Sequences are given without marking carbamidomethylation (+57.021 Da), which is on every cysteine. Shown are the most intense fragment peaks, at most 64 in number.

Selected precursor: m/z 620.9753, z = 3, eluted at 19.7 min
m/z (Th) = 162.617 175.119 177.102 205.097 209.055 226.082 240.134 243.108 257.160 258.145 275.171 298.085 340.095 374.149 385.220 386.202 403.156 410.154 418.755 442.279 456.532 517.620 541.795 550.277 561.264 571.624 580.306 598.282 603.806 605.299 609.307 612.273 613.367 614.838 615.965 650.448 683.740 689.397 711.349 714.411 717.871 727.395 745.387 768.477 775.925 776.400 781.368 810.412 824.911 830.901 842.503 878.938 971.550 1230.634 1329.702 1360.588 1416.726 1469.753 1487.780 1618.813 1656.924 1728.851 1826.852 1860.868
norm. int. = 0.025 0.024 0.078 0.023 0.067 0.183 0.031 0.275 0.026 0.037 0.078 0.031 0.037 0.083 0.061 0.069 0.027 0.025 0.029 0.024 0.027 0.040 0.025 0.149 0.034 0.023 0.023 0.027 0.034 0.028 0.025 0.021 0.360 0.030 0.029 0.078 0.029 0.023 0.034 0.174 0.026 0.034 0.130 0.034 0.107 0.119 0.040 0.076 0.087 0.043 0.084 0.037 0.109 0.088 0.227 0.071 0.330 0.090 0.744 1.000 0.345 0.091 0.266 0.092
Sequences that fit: {"NQMASTEQEKTPLQQK": "99%"}
Elemental formula: C76H129N23O29S
Explained intensity: 61%
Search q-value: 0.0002
Measured neutral mass: 1859.904 Da
Peaks accounted for: 1618.813 is y14, 1487.780 is y13, 613.367 is y5, 1416.726 is y12, 243.108 is b2, 1329.702 is y11, 226.082 is b2-NH3, 714.411 is y6, 971.550 is y8, 1728.851 is y15-H2O, 1469.753 is y13-H2O, 842.503 is y7, 374.149 is b3, 275.171 is y2, 386.202 is y3-NH3, 385.220 is y3-H2O, 258.145 is y2-NH3, 614.838 is y10^2+, 257.160 is y2-H2O, 541.795 is y9-NH3^2+

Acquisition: Sample species: Carassius carassius. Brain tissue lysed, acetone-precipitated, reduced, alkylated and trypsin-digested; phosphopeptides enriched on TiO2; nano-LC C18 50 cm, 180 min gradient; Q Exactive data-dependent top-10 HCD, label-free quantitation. Sample conditions: material: brain; extract: phosphopeptides (TiO2 enrichment). Peptides were produced with trypsin as the protease. Acquisition instrument: Q Exactive.